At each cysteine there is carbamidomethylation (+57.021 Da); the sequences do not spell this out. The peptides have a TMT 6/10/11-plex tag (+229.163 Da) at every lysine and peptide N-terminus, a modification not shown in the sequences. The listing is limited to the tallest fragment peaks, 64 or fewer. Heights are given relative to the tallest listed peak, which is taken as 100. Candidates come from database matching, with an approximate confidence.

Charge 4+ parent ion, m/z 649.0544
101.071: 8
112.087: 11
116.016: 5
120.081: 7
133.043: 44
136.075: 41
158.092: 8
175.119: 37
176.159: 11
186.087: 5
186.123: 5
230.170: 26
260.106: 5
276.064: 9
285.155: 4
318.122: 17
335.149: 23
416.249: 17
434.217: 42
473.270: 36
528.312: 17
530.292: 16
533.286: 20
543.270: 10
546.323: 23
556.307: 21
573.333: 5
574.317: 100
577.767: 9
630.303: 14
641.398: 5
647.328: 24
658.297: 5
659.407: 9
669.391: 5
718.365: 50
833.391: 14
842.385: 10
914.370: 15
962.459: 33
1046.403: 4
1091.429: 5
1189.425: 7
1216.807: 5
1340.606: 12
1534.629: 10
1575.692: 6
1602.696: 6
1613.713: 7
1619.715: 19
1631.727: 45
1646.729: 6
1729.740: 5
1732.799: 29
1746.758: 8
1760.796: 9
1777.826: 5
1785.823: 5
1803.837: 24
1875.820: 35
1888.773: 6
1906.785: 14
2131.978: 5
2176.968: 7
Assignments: no assignments
First choice: none found
Observed mass: 2592.188 Da

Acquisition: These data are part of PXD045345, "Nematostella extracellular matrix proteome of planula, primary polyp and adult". Sampled organism(s): Nematostella vectensis. Experimental condition: material: decellularized mesoglea (extracellular matrix). The digesting enzyme was trypsin. The instrument used was Q Exactive.